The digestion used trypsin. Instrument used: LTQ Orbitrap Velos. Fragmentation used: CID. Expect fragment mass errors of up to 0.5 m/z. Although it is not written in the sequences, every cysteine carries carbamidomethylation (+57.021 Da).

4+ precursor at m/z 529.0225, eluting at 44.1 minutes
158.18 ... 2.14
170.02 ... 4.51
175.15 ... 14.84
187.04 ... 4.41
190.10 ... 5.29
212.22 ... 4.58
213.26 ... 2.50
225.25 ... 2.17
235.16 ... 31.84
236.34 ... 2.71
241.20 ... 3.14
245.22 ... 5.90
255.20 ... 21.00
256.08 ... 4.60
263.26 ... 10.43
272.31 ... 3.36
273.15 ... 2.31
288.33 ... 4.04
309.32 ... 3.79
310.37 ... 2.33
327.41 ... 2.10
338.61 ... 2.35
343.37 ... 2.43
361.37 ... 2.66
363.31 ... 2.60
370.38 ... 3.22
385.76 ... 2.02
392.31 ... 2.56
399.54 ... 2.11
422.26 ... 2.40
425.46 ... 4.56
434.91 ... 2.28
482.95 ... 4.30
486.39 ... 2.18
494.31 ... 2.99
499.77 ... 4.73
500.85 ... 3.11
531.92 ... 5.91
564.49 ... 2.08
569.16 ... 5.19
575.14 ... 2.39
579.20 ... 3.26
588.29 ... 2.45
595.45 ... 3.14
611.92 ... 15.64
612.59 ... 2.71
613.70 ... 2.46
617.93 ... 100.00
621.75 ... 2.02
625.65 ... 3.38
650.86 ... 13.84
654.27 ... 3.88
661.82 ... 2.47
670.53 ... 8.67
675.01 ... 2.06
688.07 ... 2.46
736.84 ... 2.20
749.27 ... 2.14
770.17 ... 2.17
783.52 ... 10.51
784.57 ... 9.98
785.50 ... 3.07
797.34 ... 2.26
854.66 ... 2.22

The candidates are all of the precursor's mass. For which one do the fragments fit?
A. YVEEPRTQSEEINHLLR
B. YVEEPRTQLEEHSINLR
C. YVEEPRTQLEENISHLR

C, YVEEPRTQLEENISHLR. Matches (b and y ions) = 12 for A, 12 for B and 15 for C.

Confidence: 99%
Annotated peaks:
m/z 175.15: y1
m/z 235.16: a2
m/z 263.26: b2
m/z 288.33: y2
m/z 392.31: b3
m/z 425.46: y3
m/z 617.93: y15(3+)
m/z 650.86: y16(3+)
m/z 670.53: y11(2+)